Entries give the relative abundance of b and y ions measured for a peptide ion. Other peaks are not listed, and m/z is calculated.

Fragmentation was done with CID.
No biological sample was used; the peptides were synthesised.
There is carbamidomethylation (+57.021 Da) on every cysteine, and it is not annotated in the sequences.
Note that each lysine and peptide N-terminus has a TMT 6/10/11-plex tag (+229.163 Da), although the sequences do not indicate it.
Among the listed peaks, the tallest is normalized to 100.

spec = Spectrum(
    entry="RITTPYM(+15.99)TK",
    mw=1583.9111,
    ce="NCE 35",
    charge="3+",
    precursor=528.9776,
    peak_list=[(193.639,1,"b1++"),(250.181,1,"b2++"),(300.705,3,"b3++"),(312.683,1,"y3++"),(351.229,8,"b4++"),(376.276,19,"y1+"),(386.271,4,"b1+"),(394.215,1,"y4++"),(399.755,4,"b5++"),(442.741,14,"y5++"),(477.323,29,"y2+"),(481.287,26,"b6++"),(493.265,100,"y6++"),(499.355,5,"b2+"),(554.805,14,"b7++"),(600.403,2,"b3+"),(605.329,5,"b8++"),(624.359,13,"y3+"),(701.451,7,"b4+"),(787.422,3,"y4+"),(884.475,3,"y5+"),(961.567,3,"b6+")]
)

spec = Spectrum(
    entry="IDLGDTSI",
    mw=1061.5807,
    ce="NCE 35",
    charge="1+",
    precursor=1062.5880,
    peak_list=[(343.254,4,"b1+"),(458.281,29,"b2+"),(571.365,10,"b3+"),(628.387,7,"b4+"),(743.414,100,"b5+"),(844.461,16,"b6+"),(931.493,18,"b7+")]
)

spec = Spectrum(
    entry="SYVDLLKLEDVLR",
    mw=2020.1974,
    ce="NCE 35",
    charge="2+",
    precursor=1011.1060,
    peak_list=[(317.202,5,"b1+"),(387.271,42,"y3+"),(480.266,16,"b2+"),(502.298,20,"y4+"),(551.345,9,"y7++"),(579.334,13,"b3+"),(607.887,2,"y8++"),(631.341,7,"y5+"),(639.397,6,"b7++"),(664.429,69,"y9++"),(694.361,100,"b4+"),(695.939,9,"b8++"),(721.943,5,"y10++"),(744.425,20,"y6+"),(760.460,6,"b9++"),(771.477,4,"y11++"),(807.445,23,"b5+"),(817.974,56,"b10++"),(853.008,11,"y12++"),(867.508,28,"b11++"),(920.529,16,"b6+"),(924.050,29,"b12++"),(1101.683,24,"y7+"),(1214.767,18,"y8+"),(1277.787,18,"b7+"),(1327.851,83,"y9+"),(1390.871,10,"b8+"),(1442.878,22,"y10+"),(1519.914,17,"b9+"),(1541.946,10,"y11+"),(1634.941,54,"b10+"),(1705.010,8,"y12+"),(1734.009,5,"b11+"),(1847.093,14,"b12+")]
)

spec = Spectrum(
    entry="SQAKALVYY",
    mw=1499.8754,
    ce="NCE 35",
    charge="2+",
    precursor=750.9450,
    peak_list=[(317.202,1,"b1+"),(345.145,1,"y2+"),(437.282,8,"b4++"),(445.261,2,"b2+"),(472.800,27,"b5++"),(529.342,75,"b6++"),(557.297,1,"y4+"),(578.876,100,"b7++"),(660.408,51,"b8++"),(873.556,2,"b4+"),(944.593,2,"b5+"),(985.592,2,"y6+"),(1056.629,2,"y7+"),(1057.677,4,"b6+"),(1156.745,2,"b7+"),(1184.688,1,"y8+")]
)

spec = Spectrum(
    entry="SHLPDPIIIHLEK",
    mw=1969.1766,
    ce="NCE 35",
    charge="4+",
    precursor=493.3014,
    peak_list=[(227.634,2,"b2++"),(284.176,7,"b3++"),(309.705,1,"y3++"),(365.576,1,"y7+++"),(376.276,6,"y1+"),(378.234,6,"y4++"),(390.216,38,"b5++"),(397.927,16,"y8+++"),(434.776,3,"y5++"),(436.269,4,"y9+++"),(438.742,1,"b6++"),(451.601,11,"b10+++"),(454.261,26,"b2+"),(468.620,88,"y10+++"),(505.318,13,"y2+"),(506.315,10,"y11+++"),(532.310,2,"b12+++"),(547.860,2,"y7++"),(551.827,6,"b8++"),(567.345,43,"b3+"),(596.387,100,"y8++"),(608.369,6,"b9++"),(618.402,8,"y3+"),(653.900,9,"y9++"),(676.898,1,"b10++"),(702.427,41,"y10++"),(755.461,4,"y4+"),(779.425,2,"b5+"),(868.545,1,"y5+")]
)

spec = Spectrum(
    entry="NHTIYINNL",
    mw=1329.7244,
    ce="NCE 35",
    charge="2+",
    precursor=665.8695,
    peak_list=[(246.145,2,"y2+"),(344.213,2,"b1+"),(360.188,7,"y3+"),(429.737,9,"b5++"),(473.272,5,"y4+"),(481.272,3,"b2+"),(486.279,12,"b6++"),(543.301,23,"b7++"),(582.320,4,"b3+"),(600.322,100,"b8++"),(636.335,18,"y5+"),(695.404,34,"b4+"),(749.419,1,"y6+"),(850.467,1,"y7+"),(858.467,15,"b5+"),(971.551,28,"b6+"),(1085.594,5,"b7+")]
)

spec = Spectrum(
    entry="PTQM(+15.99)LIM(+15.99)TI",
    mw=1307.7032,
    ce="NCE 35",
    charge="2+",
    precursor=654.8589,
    peak_list=[(233.150,11,"y2+"),(380.185,29,"y3+"),(428.271,3,"b2+"),(493.269,6,"y4+"),(556.329,11,"b3+"),(606.353,11,"y5+"),(703.365,6,"b4+"),(753.388,3,"y6+"),(816.449,17,"b5+"),(929.533,100,"b6+"),(1076.568,31,"b7+")]
)

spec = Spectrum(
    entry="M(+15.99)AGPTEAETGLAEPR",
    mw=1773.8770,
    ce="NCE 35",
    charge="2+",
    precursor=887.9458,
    peak_list=[(272.172,67,"y2+"),(743.405,67,"y7+"),(943.484,67,"y9+"),(1032.487,33,"b8+"),(1270.627,67,"y12+"),(1327.649,67,"y13+"),(1398.686,67,"y14+"),(1503.720,100,"b13+")]
)

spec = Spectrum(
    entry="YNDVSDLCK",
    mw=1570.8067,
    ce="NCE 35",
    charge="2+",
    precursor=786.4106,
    peak_list=[(376.276,12,"y1+"),(393.234,9,"b1+"),(507.276,8,"b2+"),(536.306,13,"y2+"),(622.303,100,"b3+"),(649.390,81,"y3+"),(721.372,15,"b4+"),(764.417,10,"y4+"),(808.404,6,"b5+"),(851.449,25,"y5+"),(923.431,73,"b6+"),(950.518,74,"y6+"),(1036.515,8,"b7+"),(1065.545,7,"y7+"),(1179.588,14,"y8+"),(1196.546,5,"b8+")]
)

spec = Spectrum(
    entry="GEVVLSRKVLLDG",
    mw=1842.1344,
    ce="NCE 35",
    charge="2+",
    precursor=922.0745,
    peak_list=[(416.234,2,"b2+"),(515.303,2,"b3+"),(614.371,2,"b4+"),(615.393,1,"y9++"),(664.927,3,"y10++"),(713.961,6,"b9++"),(714.461,7,"y11++"),(727.455,2,"b5+"),(770.503,10,"b10++"),(778.982,1,"y12++"),(814.487,1,"b6+"),(827.045,9,"b11++"),(873.561,1,"y6+"),(884.558,100,"b12++"),(1116.694,1,"y8+"),(1229.778,1,"y9+")]
)

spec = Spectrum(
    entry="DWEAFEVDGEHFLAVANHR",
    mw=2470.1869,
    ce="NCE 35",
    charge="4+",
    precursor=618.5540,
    peak_list=[(249.133,4,"y4++"),(260.821,1,"y7+++"),(298.667,2,"y5++"),(312.178,1,"y2+"),(334.185,2,"y6++"),(345.197,4,"b1+"),(390.727,1,"y7++"),(398.544,1,"y10+++"),(417.551,6,"y11+++"),(426.221,7,"y3+"),(455.893,8,"y12+++"),(464.262,6,"y8++"),(488.916,19,"y13+++"),(497.258,12,"y4+"),(531.276,11,"b2+"),(532.791,16,"y9++"),(580.953,57,"y15+++"),(596.326,8,"y5+"),(597.312,29,"y10++"),(604.632,29,"y16+++"),(625.823,10,"y11++"),(647.646,4,"y17+++"),(660.319,32,"b3+"),(667.363,9,"y6+"),(683.337,100,"y12++"),(709.673,4,"y18+++"),(731.356,80,"b4+"),(732.871,89,"y13++"),(766.366,3,"b18+++"),(772.846,8,"b11++"),(780.448,6,"y7+"),(797.392,83,"y14++"),(846.381,14,"b12++"),(870.926,20,"y15++"),(878.425,18,"b5+"),(902.923,3,"b13++"),(906.445,12,"y16++"),(927.516,3,"y8+"),(938.441,16,"b14++"),(987.975,5,"b15++"),(1007.467,21,"b6+"),(1023.494,1,"b16++"),(1080.515,7,"b17++")]
)

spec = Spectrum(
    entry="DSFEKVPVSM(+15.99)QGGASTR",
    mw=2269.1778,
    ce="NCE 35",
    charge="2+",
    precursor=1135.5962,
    peak_list=[(345.197,2,"b1+"),(363.199,2,"y3+"),(548.279,2,"y6+"),(579.298,3,"b3+"),(680.897,3,"b8++"),(708.340,8,"b4+"),(781.930,7,"y13++"),(823.373,3,"y8+"),(846.451,7,"y14++"),(910.405,7,"y9+"),(918.982,2,"b13++"),(919.985,3,"y15++"),(954.500,12,"b14++"),(963.501,100,"y16++"),(998.017,8,"b15++"),(1009.473,5,"y10+"),(1048.540,8,"b16++"),(1065.598,20,"b5+"),(1106.526,47,"y11+"),(1164.667,44,"b6+"),(1205.594,5,"y12+"),(1261.719,3,"b7+"),(1360.788,7,"b8+"),(1447.820,2,"b9+"),(1562.852,7,"y13+"),(1691.895,2,"y14+"),(1925.995,5,"y16+")]
)